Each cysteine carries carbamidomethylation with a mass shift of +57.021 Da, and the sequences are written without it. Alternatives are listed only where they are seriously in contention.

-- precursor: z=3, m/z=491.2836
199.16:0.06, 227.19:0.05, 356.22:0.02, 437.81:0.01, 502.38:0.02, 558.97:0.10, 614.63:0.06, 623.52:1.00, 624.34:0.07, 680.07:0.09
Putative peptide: IIELESELEKLR (90%)
Molecular formula: C65H114N16O22
Explained intensity: 91%
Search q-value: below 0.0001
Stretches of unproven order: E5-R12
Fragment annotation: 199.16 a2+, 227.19 b2+, 356.22 b3+, 502.38 y8++, 558.97 y9++, 623.52 y10++, 680.07 y11++

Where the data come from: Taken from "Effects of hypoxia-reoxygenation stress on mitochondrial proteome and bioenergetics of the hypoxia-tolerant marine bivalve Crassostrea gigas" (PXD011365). The sample derives from Magallana gigas. Conditions of this sample: material: gill mitochondria; extract: phosphoprotein-enriched mitochondrial proteins. Proteolytic enzyme: trypsin. Low-resolution MS/MS; allow 0.5 m/z on fragment masses.